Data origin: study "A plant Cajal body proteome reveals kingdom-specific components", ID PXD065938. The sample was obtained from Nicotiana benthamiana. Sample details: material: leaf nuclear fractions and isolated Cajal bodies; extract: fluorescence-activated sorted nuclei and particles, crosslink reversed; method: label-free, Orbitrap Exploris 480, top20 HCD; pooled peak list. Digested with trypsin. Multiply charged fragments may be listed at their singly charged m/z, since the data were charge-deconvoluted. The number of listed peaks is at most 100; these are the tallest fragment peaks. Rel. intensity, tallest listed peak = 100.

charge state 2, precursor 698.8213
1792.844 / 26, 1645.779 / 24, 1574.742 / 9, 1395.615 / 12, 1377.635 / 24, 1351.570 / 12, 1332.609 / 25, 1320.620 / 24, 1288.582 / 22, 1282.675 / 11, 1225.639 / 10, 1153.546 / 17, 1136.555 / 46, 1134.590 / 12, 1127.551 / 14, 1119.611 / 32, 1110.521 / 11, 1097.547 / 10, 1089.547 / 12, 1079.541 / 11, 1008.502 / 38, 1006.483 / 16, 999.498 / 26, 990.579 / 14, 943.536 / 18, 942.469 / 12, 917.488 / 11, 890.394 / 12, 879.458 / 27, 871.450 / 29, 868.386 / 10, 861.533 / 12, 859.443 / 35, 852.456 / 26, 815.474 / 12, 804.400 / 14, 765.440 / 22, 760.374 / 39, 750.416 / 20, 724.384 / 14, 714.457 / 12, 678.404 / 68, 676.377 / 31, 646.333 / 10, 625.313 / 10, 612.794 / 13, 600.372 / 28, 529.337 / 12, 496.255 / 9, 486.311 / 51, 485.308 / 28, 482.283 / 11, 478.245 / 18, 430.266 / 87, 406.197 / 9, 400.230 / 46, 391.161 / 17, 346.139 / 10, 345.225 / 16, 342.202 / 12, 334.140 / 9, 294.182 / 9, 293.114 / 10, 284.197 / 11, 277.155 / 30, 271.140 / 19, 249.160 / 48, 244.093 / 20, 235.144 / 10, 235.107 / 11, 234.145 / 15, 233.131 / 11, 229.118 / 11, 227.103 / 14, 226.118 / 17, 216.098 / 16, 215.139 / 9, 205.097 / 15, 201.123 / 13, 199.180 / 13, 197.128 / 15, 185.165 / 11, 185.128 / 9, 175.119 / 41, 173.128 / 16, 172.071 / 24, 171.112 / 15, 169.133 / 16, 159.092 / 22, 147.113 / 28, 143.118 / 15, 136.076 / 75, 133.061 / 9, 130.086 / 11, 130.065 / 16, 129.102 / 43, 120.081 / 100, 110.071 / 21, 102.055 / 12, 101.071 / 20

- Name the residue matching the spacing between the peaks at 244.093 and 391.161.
  For a gap of 147.068, the match is phenylalanine (F), with residue mass 147.068.

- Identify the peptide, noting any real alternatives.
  {"NEFM[Oxidation]VNWDGLR": "99%"}

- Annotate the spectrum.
  120.081 (F immonium); 175.119 (y1); 760.374 (y6); 859.443 (y7); 159.092 (W immonium); 244.093 (b2); 1153.546 (y9); 391.161 (b3); 1006.483 (y8); 216.098 (a2); 345.225 (y3); 1089.547 (y9-CH4SO); 102.055 (E immonium); 646.333 (y5)

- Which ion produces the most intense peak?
  m/z 120.081 corresponds to F immonium, i.e. the immonium ion of phenylalanine.

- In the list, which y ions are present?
  y1, y3, y5, y6, y7, y8 and y9.

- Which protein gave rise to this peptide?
  Uncharacterized protein LOC104244168 (LOC104244168, A0A1U7YG86, Nicotiana sylvestris), residues 1070 to 1080 (not unique: other genes encoding it, 9).